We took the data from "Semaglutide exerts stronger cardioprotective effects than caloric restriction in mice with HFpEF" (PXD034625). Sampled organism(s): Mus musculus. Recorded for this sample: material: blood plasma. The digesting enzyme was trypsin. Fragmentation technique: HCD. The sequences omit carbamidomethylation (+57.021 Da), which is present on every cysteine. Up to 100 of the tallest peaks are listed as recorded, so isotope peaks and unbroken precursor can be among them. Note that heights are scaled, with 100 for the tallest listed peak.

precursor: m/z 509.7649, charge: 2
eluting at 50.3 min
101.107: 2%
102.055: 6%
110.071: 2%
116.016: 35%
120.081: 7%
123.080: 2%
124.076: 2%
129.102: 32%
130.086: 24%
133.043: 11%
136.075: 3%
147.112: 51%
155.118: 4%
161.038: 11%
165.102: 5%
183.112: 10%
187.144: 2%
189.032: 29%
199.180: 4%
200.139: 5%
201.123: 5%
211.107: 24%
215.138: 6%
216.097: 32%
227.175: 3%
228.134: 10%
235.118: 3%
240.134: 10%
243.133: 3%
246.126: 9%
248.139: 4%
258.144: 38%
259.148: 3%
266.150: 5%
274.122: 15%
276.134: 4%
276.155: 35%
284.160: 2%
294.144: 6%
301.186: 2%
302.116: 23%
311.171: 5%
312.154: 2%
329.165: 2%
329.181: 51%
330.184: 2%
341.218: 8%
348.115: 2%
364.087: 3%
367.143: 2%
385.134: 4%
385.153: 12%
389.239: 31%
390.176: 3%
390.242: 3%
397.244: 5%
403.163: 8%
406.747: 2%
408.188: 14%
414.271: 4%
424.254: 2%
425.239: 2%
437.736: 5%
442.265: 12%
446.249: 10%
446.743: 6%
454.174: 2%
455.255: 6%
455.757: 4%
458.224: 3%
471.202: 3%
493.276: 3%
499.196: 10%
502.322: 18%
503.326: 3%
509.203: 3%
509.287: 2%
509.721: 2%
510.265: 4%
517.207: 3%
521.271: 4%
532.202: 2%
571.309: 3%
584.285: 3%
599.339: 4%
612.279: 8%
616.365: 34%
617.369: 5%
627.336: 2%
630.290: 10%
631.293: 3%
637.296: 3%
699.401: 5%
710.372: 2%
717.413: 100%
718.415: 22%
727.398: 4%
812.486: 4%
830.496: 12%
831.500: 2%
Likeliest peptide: (+27.99)-CLTNLIEK (prob. 0.90)
Calculated mass: 1017.5165 Da
Precursor error: -1.2 ppm
Explained intensity: 73%
Bonds covered: 7 of 7
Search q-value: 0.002
Order not shown by the fragments: none
Fragment ions: 147.112 [y1] | 276.155 [y2] | 389.239 [y3] | 502.322 [y4] | 616.365 [y5] | 717.413 [y6] | 830.496 [y7] | 189.032 [b1] | 302.116 [b2] | 403.163 [b3] | 517.207 [b4] | 630.290 [b5] | 129.102 [y1-H2O] | 130.086 [y1-NH3] | 258.144 [y2-H2O] | 599.339 [y5-NH3] | 699.401 [y6-H2O] | 812.486 [y7-H2O] | 406.747 [y7-H2O++] | 385.153 [b3-H2O] | 499.196 [b4-H2O] | 612.279 [b5-H2O] | 161.038 [a1] | 274.122 [a2] | 187.144 [int. LT-CO] | 199.180 [int. LI-CO] | 200.139 [int. NL-CO] | 215.138 [int. LT] | 216.097 [int. TN] | 227.175 [int. LI] | 228.134 [int. NL] | 243.133 [int. IE] | 311.171 [int. LTN-H2O] | 329.181 [int. LTN] | 341.218 [int. NLI] | 442.265 [int. LTNL] | 101.107 [Imm-K] | 102.055 [Imm-E] | 133.043 [Imm-C(cam)] | 259.148 [y2-H2O isotope] | 330.184 [int. LTN isotope] | 390.242 [y3 isotope] | 503.326 [y4 isotope] | 617.369 [y5 isotope] | 631.293 [b5 isotope] | 718.415 [y6 isotope] | 831.500 [y7 isotope]